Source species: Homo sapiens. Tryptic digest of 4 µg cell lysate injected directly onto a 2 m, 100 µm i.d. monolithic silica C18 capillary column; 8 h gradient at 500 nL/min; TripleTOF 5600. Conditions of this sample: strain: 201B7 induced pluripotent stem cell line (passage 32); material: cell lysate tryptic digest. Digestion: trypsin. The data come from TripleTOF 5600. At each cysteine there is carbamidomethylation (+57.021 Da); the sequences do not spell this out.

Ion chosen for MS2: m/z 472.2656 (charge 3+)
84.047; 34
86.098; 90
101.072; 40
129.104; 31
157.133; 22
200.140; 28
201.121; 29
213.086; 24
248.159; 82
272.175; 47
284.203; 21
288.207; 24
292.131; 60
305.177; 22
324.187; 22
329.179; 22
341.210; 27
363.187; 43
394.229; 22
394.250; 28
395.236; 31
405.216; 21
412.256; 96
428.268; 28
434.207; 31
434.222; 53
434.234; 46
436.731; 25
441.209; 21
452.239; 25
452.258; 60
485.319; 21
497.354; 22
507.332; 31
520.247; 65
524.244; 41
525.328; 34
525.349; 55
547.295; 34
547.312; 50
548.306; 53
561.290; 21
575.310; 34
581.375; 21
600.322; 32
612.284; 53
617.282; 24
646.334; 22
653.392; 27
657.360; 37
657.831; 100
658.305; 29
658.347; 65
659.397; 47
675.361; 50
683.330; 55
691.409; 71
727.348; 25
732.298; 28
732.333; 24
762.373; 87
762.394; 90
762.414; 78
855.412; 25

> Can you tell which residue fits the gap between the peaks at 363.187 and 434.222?
The gap comes to 71.035. The residue that fits is alanine (A), residue mass 71.037.

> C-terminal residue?
K, lysine.

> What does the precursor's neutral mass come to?
From (m/z − 1.00728) × 3 we get 1413.775 Da.

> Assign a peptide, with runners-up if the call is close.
{"QVLALQSQLADTK": "very high, 99%"}

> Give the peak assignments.
412.256 (b4) | 86.098 (imm L/I) | 762.394 (y7) | 248.159 (y2) | 658.347 (y6-NH3) | 525.349 (b5) | 434.222 (y4) | 675.361 (y6) | 547.312 (y5) | 363.187 (y3) | 101.072 (a1) | 657.360 (y6-H2O) | 395.236 (b4-NH3) | 507.332 (b5-H2O) | 394.250 (b4-H2O) | 200.140 (a2) | 653.392 (b6) | 436.731 (y8-H2O^2) | 324.187 (b3-NH3) | 329.179 (y6-H2O^2)

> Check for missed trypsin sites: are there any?
None present.